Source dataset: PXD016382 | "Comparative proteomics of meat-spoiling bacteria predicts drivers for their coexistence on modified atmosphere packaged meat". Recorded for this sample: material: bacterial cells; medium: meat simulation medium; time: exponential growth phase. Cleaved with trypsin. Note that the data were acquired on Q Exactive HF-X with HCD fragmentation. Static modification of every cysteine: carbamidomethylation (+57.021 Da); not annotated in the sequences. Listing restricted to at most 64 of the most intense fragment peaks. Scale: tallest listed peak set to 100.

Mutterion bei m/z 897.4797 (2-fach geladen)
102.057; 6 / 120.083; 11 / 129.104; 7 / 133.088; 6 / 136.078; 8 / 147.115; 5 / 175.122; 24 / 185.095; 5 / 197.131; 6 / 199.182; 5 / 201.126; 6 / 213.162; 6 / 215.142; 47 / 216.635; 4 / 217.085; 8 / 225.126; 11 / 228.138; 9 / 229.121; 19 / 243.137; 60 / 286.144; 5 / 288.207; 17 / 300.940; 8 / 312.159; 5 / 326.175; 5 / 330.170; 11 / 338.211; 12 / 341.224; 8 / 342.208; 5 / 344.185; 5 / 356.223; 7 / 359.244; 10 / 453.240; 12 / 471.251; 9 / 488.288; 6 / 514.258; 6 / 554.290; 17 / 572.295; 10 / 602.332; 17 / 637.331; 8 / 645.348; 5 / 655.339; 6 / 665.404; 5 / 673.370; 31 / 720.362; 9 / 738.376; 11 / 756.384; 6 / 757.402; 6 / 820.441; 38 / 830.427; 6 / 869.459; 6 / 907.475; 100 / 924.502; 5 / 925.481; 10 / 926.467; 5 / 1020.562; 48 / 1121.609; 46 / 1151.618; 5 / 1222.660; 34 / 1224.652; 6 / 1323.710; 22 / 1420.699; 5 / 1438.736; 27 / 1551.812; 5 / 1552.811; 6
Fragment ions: y8 (907.475), b2 (243.137), y9 (1020.562), a2 (215.142), y10 (1121.609), y7 (820.441), y11 (1222.660), y6 (673.370), y13 (1438.736), y1 (175.122), y12 (1323.710), LD internal (229.121), y5 (602.332), b5-H2O (554.290), y2 (288.207), b3-H2O (338.211), b4-H2O (453.240), LDT internal (330.170), immonium F (120.083), b2-H2O (225.126), b5 (572.295), y3 (359.244), b4 (471.251), DT internal (217.085), b3 (356.223), b7-H2O (756.384), a1 (102.057), y4 (488.288), y14 M+1 (1552.811), b6-H2O (655.339), LS internal (201.126), LDT-H2O internal (312.159), LLD internal (342.208), y14 (1551.812)
First choice: ELLDTTTLSFANEALR
Assignment confidence: 0.99
Elemental formula: C78H128N20O28
Calculated mass: 1792.9207 Da
Error: +13.5 ppm
Intensity explained: 79%
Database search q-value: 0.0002
Source protein: Cation-transporting P-type ATPase (RAK27_14715, A0AAW9K805)
Position in protein: 503-518
Observed mass: 1792.945 Da
Stretches of unproven order: E1-L2